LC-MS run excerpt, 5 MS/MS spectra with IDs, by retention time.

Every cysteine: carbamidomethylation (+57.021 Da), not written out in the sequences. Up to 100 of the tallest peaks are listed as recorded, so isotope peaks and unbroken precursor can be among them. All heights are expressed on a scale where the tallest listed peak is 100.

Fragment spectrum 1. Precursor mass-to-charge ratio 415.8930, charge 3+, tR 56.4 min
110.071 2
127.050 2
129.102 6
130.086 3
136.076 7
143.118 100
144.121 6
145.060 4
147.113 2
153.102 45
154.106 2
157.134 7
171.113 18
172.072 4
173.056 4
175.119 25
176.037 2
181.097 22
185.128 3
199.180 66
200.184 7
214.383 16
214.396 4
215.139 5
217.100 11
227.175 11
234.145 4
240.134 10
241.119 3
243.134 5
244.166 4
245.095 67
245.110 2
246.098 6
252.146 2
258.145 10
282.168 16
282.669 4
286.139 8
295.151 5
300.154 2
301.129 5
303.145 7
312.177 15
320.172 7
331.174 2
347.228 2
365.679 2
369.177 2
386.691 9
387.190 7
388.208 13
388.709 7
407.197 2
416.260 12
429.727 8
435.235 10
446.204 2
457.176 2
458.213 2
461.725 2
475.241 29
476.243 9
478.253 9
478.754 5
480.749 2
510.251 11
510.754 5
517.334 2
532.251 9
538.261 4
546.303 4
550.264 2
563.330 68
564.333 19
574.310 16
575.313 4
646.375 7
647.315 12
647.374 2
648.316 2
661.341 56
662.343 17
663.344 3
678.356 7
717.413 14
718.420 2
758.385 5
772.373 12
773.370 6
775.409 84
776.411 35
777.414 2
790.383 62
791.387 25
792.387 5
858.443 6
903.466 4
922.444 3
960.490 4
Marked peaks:
y1-H2O: 129.102
y1-NH3: 130.086
imm Y: 136.076
y1: 147.113
a2: 199.180
a2 M+1: 200.184
b2: 227.175
y2: 244.166
y4^2: 282.168
y4^2 M+1: 282.669
y6^2: 388.208
y6^2 M+1: 388.709
y7-CH4SO^2: 429.727
internal PM(ox)PD: 457.176
y7^2: 461.725
y8-CH4SO^2: 478.253
y8-CH4SO^2 M+1: 478.754
y8^2: 510.251
y8^2 M+1: 510.754
internal PDYR: 532.251
y4-NH3: 546.303
y4: 563.330
y4 M+1: 564.333
y5: 678.356
y6-NH3: 758.385
y6: 775.409
y6 M+1: 776.411
y6 M+2: 777.414
y7-CH4SO: 858.443
y7: 922.444
Hits:
- IIPM(ox)PDYRPK [99%]
Chemical formula: C57H92N14O15S; Monoisotopic mass: 1244.6587 Da; Precursor neutral mass: 1244.657 Da

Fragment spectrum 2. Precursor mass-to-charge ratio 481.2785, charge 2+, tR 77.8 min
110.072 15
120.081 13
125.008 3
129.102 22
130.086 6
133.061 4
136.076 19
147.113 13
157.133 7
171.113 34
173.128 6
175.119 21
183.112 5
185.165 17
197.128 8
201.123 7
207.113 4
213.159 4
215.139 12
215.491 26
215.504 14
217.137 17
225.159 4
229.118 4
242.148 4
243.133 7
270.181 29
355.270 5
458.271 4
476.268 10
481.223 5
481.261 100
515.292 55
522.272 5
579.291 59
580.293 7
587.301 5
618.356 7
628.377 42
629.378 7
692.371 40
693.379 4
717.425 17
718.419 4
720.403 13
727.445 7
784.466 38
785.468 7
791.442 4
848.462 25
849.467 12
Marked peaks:
b2: 171.113
y1: 175.119
b3: 270.181
y4-CH4SO: 458.271
y5-CH4SO: 515.292
y4: 522.272
y5: 579.291
y5 M+1: 580.293
y6-CH4SO: 628.377
y6-CH4SO M+1: 629.378
y6: 692.371
y6 M+1: 693.379
y7-CH4SO: 727.445
y8-CH4SO: 784.466
y8-CH4SO M+1: 785.468
y7: 791.442
y8: 848.462
y8 M+1: 849.467
Hits:
- IGVIGSIM(ox)R [99%]
Chemical formula: C41H76N12O12S; Monoisotopic mass: 960.5426 Da; Precursor neutral mass: 960.542 Da

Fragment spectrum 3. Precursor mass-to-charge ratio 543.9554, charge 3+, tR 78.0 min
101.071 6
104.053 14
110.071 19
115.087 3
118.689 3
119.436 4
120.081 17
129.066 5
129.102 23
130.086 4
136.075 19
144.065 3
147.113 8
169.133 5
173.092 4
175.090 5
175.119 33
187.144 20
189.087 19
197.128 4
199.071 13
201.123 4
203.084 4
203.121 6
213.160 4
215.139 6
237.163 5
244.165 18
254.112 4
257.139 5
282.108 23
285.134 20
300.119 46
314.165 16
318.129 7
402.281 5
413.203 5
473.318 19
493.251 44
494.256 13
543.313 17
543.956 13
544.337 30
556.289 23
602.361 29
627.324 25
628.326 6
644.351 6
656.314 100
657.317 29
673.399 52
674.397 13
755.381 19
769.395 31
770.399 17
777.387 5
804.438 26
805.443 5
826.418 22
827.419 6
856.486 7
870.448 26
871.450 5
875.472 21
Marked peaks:
imm Q: 101.071
imm M: 104.053
imm H: 110.071
imm F: 120.081
internal GA: 129.066
internal AM-CO: 175.090
y1: 175.119
internal IT-CO: 187.144
internal IT-H2O: 197.128
internal AM: 203.084
internal IT: 215.139
y4^2: 237.163
a2: 257.139
b2: 285.134
b6^2: 314.165
y3: 402.281
y4: 473.318
prec^3: 543.956
b5: 556.289
y5: 602.361
b6: 627.324
b6 M+1: 628.326
y6: 673.399
y6 M+1: 674.397
b7: 755.381
y7: 804.438
y7 M+1: 805.443
b8: 826.418
b8 M+1: 827.419
y8: 875.472
Hits:
- HFITGAQAMAEAVKR [99%]
Chemical formula: C71H116N22O20S; Monoisotopic mass: 1628.8457 Da; Precursor neutral mass: 1628.844 Da

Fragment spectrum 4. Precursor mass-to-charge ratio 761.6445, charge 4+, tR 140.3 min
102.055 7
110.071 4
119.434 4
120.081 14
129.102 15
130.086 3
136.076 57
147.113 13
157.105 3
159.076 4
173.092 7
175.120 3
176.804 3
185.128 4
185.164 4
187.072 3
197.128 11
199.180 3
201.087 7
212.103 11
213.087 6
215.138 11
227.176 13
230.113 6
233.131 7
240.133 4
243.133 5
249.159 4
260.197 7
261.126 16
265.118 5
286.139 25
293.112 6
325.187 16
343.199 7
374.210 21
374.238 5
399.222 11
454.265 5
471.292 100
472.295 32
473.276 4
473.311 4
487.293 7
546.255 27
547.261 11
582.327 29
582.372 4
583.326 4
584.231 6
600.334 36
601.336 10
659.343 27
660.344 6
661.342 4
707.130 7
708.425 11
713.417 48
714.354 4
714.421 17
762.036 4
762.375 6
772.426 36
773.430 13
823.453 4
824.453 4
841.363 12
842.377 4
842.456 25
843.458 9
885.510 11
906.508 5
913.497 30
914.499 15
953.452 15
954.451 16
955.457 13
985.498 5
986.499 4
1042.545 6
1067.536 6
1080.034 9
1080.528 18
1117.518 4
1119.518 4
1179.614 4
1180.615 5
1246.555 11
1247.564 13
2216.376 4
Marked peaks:
imm E: 102.055
y1-H2O: 129.102
y1-NH3: 130.086
imm Y: 136.076
y1: 147.113
a2: 159.076
internal EA-CO: 173.092
b2: 187.072
internal IL-CO: 199.180
internal EA: 201.087
internal PN: 212.103
internal PD: 213.087
internal EI-CO: 215.138
internal IL: 227.176
internal IM(ox)-CO: 233.131
internal EI: 243.133
y2: 260.197
internal IM(ox): 261.126
internal YE-CO: 265.118
b3: 286.139
internal YE: 293.112
internal PNL: 325.187
internal IM(ox)I: 374.210
y3: 374.238
b4: 399.222
y4-NH3: 454.265
y4: 471.292
y4 M+1: 472.295
internal VIM(ox)I: 473.276
internal IM(ox)IL: 487.293
b5: 546.255
b5 M+1: 547.261
y5-H2O: 582.327
y5-H2O M+1: 583.326
internal PDENQ: 584.231
y5: 600.334
y5 M+1: 601.336
b6: 659.343
b6 M+1: 660.344
b6 M+2: 661.342
b7-CH4SO: 708.425
y6: 713.417
y6 M+1: 714.421
b7: 772.426
b7 M+1: 773.430
y7-H2O: 824.453
y7: 842.456
y7 M+1: 843.458
b8: 885.510
y8: 913.497
y8 M+1: 914.499
y9: 1042.545
y18^2: 1080.034
y18^2 M+1: 1080.528
Hits:
- ADVIM(ox)ILLPDENQKEIYEAEIEPNLK [99%]
Chemical formula: C135H219N31O46S; Monoisotopic mass: 3042.5471 Da; Precursor neutral mass: 3042.549 Da

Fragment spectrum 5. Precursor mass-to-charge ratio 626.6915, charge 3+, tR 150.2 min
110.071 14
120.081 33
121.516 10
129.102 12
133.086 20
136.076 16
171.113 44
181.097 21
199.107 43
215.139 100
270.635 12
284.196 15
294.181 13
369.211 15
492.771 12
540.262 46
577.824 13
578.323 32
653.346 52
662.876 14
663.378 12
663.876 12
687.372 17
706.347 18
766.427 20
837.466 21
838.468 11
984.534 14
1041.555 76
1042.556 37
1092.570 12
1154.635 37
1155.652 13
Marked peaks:
imm H: 110.071
imm F: 120.081
internal LG: 171.113
internal PT-H2O: 181.097
internal PT: 199.107
internal TI: 215.139
y4^2: 270.635
internal ILG: 284.196
y8^2: 492.771
y4: 540.262
y10^2: 577.824
y5: 653.346
y6: 766.427
y7: 837.466
y7 M+1: 838.468
y8: 984.534
y9: 1041.555
y9 M+1: 1042.556
y10: 1154.635
Hits:
- DIPTIAILGFALLHNNR [90%]
Chemical formula: C86H140N24O23; Monoisotopic mass: 1877.0523 Da; Precursor neutral mass: 1877.053 Da

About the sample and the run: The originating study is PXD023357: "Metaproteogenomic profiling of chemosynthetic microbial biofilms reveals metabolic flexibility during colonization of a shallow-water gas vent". Metaproteogenomic study of filamentous chemosynthetic microbial biofilms at a shallow-water CO2/H2S gas vent, comparing a young biofilm (grown 4 days on glass slides) with an established filament community on rocks. One sample of each stage was analysed by label-free metaproteomics, with metagenomes used for protein identification. The sample: organism: microbial mat metagenome (Epsilon- and Gammaproteobacteria); material: filamentous microbial biofilm; setting: shallow-water marine gas vent, about 3 m depth; extract: total protein, Laemmli buffer and urea, in-gel trypsin digest; method: label-free nanoLC-MS/MS, C18, Q Exactive HF, data-dependent acquisition. Proteins were cut into peptides with trypsin.